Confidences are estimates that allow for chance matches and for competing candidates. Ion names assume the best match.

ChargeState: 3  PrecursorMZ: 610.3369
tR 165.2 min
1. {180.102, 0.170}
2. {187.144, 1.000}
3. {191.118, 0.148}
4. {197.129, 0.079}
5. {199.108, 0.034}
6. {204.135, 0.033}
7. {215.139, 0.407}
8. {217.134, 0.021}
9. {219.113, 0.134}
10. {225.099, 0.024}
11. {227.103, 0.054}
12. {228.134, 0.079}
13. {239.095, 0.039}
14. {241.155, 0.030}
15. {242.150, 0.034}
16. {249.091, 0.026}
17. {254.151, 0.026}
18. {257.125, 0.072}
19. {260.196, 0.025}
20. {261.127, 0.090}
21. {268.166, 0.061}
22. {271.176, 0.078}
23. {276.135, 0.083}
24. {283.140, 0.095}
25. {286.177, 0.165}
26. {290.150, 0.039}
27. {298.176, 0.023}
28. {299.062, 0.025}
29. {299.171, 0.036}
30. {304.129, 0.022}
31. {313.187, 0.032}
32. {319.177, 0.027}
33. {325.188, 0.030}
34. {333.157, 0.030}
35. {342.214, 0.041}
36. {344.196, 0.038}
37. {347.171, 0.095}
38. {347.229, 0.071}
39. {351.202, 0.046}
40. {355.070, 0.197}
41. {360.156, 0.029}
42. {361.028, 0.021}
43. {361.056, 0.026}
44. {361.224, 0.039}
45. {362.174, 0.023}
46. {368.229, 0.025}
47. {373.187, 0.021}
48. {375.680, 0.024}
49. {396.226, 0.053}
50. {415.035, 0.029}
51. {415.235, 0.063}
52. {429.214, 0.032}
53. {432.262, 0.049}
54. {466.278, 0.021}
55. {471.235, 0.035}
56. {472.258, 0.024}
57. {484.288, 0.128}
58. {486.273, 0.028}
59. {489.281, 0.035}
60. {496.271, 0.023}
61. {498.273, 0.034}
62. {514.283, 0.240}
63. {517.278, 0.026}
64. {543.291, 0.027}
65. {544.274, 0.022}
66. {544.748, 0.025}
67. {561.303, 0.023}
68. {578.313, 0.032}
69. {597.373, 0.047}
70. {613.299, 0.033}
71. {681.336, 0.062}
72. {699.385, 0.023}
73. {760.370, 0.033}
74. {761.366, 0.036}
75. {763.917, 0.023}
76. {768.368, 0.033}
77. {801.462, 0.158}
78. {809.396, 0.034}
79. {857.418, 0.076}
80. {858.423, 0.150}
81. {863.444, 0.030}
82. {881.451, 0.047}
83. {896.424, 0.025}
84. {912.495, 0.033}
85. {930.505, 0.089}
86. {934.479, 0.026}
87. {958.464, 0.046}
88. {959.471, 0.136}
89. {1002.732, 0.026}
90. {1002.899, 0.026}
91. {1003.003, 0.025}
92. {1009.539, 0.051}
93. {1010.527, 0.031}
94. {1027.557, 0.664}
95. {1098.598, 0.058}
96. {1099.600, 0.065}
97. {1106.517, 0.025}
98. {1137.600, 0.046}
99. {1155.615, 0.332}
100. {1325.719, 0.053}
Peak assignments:
ion	m/z
y2	260.196
y3	347.229
y4	484.288
y5	597.373
y7	801.462
y8	930.505
y9	1027.557
y9^2	514.283
y10	1098.598
y11	1155.615
y11^2	578.313
y13	1325.719
b2	215.139
b3	286.177
b6	561.303
y4-H2O	466.278
y8-H2O	912.495
y9-H2O	1009.539
y11-H2O	1137.600
b2-H2O	197.129
b3-H2O	268.166
b4-H2O	415.235
b5-H2O	486.273
b6-H2O	543.291
b11-H2O	1010.527
a2	187.144
int. AF-CO	191.118
int. PE-CO	199.108
int. AF	219.113
int. HS	225.099
int. PE	227.103
int. GIG	228.134
int. AGI	242.150
int. FAG	276.135
int. AFA	290.150
int. AGIG	299.171
int. AFAG	347.171
int. PEGFL	544.274
int. PEGFLH	681.336
y10 isotope	1099.600
Best match: TLAFAGIGAPEGFLHSLK
ID confidence: high
Formula: C86H133N21O23; Monoisotopic mass: 1827.9883 Da; Share of listed intensity explained: 65%; Cleavages seen: 13 of 17; Source protein: Tetraacyldisaccharide 4'-kinase (lpxK, Q8KBV6); Measured neutral mass: 1827.989 Da; Stretches of unproven order: T1-L2, F4-A5, G12-F13, L17-K18
Probably co-isolated: IM[+15.9949]TPFDFFGK [z=2] - y2 204.135, b2 261.127, y3 351.202, b3 362.174, y4 498.273, y5 613.299, y6 760.370, y7 857.418, y8 958.464

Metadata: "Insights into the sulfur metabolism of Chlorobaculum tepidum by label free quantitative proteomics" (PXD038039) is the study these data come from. The sample was obtained from Chlorobaculum tepidum TLS. Experimental condition: material: whole cell lysate; time: 40 hours post incubation. Digestion was done with trypsin. Ion dissociation was performed by HCD.